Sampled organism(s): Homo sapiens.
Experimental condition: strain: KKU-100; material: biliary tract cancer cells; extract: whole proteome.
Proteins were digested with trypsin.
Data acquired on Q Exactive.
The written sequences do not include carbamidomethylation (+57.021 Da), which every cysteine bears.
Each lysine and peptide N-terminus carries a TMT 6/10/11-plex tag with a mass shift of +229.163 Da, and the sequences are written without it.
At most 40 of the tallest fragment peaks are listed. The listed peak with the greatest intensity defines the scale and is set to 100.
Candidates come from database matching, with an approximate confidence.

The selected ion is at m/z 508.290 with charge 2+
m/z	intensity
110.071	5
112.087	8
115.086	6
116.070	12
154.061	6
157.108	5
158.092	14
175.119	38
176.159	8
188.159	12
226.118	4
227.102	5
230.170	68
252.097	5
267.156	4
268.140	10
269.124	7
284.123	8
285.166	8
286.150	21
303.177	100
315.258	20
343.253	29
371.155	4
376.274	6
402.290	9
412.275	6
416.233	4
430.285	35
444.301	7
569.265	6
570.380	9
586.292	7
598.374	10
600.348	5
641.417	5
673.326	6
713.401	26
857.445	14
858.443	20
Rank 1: LSPAN[Deamidated]QR
Est. probability: 99%
Modified residues: deamidation on N5 | Calculated monoisotopic mass: 1014.5661 Da | Bonds covered: 5 of 6 | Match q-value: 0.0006 | From protein: Transcription intermediary factor 1-beta (TRIM28, Q13263) | Species: Homo sapiens | Measured neutral mass: 1014.565 Da | Order not fixed by the main ion series: P3-A4
Ions assigned: 112.087 [imm(R-NH3)] | 157.108 [y_1-H2O] | 158.092 [y_1-NH3] | 175.119 [y_1] | 230.170 [cleaved tag] | 284.123 [internal PAN[Deamidated]] | 285.166 [y_2-H2O] | 286.150 [y_2-NH3] | 303.177 [y_2] | 315.258 [a_1] | 343.253 [b_1] | 371.155 [internal SPAN[Deamidated]] | 402.290 [a_2] | 412.275 [b_2-H2O] | 430.285 [b_2] | 569.265 [y_5-NH3] | 570.380 [a_4] | 586.292 [y_5] | 598.374 [b_4] | 673.326 [y_6] | 713.401 [b_5]